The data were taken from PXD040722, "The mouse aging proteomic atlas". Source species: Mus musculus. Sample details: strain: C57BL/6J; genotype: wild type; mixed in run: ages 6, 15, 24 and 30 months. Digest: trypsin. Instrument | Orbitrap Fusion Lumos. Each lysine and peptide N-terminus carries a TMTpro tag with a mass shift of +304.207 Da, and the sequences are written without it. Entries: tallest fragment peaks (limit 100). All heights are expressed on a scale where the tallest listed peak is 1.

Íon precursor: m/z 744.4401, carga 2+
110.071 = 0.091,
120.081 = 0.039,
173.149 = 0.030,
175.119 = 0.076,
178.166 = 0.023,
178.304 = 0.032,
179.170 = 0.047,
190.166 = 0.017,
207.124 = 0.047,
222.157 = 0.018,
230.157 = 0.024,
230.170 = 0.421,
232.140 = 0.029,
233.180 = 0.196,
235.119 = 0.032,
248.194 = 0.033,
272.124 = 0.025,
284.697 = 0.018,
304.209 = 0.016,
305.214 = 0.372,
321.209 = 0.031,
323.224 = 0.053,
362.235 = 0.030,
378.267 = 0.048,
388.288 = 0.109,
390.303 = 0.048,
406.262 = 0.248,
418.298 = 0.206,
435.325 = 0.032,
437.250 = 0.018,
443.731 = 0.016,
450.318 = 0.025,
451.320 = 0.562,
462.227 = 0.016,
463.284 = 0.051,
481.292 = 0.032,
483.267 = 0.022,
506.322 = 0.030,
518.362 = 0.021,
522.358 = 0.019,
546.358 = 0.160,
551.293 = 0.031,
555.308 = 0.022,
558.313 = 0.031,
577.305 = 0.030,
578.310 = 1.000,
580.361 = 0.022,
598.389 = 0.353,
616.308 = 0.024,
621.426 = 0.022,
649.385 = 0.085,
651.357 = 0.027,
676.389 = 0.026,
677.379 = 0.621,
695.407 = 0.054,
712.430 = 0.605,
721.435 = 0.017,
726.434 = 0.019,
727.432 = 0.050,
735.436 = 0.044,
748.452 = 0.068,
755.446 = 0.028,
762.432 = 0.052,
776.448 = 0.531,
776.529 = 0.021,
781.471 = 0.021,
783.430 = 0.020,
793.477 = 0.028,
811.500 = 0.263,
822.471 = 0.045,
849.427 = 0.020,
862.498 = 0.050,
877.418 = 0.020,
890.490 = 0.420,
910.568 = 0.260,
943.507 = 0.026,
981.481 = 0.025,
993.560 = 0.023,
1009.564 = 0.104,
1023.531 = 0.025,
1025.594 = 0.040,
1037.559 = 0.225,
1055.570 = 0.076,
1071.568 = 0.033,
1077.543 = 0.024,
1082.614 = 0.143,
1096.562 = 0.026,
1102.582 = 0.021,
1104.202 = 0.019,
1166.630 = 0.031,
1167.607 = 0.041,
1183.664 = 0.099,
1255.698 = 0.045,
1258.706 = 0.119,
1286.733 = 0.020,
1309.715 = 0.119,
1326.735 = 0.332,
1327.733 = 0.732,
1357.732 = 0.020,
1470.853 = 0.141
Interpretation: TGDVVNFK
How sure: very high, 99%
Explained intensity: 57%; Protein match: Integrin alpha-1 (Itga1, Q3V3R4); Organism: Mus musculus
Marked peaks:
b3	578.310
b4	677.379
y3	712.430
y1	451.320
b5	776.448
b6	890.490
whole tag	305.214
y2	598.389
y4	811.500
y5	910.568
b1	406.262
b7	1037.559
y7	1082.614
a7	1009.564
a4	649.385
a5	748.452
y3-17	695.407
b2	463.284
a6	862.498
a1	378.267
prec-18^2+	735.436
y6	1025.594
immonium F	120.081
GDV internal	272.124